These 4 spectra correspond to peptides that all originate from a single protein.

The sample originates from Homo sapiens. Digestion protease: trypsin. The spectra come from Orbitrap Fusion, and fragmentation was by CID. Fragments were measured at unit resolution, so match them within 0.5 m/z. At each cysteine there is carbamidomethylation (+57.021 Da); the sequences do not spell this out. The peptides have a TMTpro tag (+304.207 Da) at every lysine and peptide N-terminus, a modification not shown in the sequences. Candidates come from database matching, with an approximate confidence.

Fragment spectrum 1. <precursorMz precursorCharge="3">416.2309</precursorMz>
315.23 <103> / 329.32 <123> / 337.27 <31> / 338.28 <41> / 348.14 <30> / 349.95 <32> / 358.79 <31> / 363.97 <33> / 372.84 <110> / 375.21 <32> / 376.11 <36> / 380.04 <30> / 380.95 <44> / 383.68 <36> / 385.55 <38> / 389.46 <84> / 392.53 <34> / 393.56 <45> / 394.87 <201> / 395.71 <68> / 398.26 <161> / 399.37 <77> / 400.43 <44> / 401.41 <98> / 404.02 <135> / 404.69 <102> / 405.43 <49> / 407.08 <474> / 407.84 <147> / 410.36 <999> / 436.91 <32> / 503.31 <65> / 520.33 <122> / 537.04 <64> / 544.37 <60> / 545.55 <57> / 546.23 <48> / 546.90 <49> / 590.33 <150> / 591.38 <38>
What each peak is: y3 +ISR = 375.21 | y4 +Q = 503.31 | y5 +S = 590.33 | b3 +SAG = 520.33 | b4(2+) +H = 329.32 | b5(2+) +S = 372.84 | parent-18(3+) = 410.36 | y5 iso1 = 591.38
Likeliest peptide: SAGHSQISR
Chance of being right: 98%

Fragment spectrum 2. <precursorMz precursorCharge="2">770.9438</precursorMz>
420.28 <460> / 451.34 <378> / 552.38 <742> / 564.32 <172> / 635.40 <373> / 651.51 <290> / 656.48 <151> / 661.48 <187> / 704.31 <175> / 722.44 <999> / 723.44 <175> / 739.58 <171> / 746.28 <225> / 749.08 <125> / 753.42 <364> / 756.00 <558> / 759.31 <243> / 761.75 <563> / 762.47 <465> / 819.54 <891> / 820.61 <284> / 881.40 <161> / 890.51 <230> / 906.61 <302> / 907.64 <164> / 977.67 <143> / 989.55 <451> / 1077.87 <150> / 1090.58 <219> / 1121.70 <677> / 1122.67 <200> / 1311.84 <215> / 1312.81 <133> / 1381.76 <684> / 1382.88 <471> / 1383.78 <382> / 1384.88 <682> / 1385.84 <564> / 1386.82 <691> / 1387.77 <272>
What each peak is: y1 +K = 451.34 | y2 +T = 552.38 | y3 +V = 651.51 | y5 +PA = 819.54 | y6 +S = 906.61 | y7 +A = 977.67 | y9 +GS = 1121.70 | b1 +D = 420.28 | b3 +GS = 564.32 | b4 +A = 635.40 | b7 +SPA = 890.51 | b8 +V = 989.55 | b9 +T = 1090.58 | b5-18 = 704.31 | b5 or y4 = 722.44 | parent-18(2+) = 761.75 | y5 iso1 = 820.61 | y6 iso1 = 907.64 | y9 iso1 = 1122.67
Likeliest peptide: DGSASPAVTK
Chance of being right: 99%

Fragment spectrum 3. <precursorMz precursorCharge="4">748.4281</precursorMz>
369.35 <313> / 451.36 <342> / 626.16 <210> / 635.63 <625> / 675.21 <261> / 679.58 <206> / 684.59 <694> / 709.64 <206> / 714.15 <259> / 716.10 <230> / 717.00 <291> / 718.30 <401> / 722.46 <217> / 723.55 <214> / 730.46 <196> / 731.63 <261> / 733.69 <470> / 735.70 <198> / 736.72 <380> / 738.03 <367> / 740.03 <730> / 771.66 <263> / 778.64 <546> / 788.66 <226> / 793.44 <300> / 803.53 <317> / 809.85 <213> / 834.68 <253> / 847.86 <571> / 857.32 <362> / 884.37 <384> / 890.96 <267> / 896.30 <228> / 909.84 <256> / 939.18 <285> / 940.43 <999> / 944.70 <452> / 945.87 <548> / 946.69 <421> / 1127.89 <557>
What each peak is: y1 +K = 451.36 | y3 +NN = 679.58 | y4 +N = 793.44 | y5 +F = 940.43 | y9(2+) = 718.30 | y16(2+) = 1127.89 | b1(2+) +K = 369.35 | b2 +P = 834.68 | b8(2+) = 778.64 | b10(2+) +PN = 884.37 | b11(3+) +H = 635.63 | b12(3+) +F = 684.59 | b13(3+) +F = 733.69 | b14(3+) +N = 771.66 | a1 or y9-18(2+) = 709.64
Likeliest peptide: KPVLFSFQPNHFFNNNK
Chance of being right: 99%

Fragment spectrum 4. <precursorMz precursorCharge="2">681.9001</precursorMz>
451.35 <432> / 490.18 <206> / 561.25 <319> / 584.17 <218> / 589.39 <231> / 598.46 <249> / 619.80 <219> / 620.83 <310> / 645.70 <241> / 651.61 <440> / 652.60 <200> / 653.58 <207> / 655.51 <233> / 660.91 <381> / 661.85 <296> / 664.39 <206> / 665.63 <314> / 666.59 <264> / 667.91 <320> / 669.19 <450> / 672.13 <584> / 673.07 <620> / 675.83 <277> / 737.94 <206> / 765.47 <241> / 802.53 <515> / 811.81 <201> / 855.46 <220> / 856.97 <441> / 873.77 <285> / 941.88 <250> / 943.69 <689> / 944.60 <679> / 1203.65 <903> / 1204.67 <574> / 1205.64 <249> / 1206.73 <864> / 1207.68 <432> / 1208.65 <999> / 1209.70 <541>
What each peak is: y1 +K = 451.35 | y2 +F = 598.46 | y4 +GF = 802.53 | y6 +AA = 944.60 | b3 +GGA = 490.18 | b4 +A = 561.25 | b6 +GF = 765.47 | parent-18(2+) = 673.07
Likeliest peptide: GGAAGFFK
Chance of being right: 98%

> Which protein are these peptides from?
Intermembrane lipid transfer protein VPS13A (VPS13A, Q96RL7).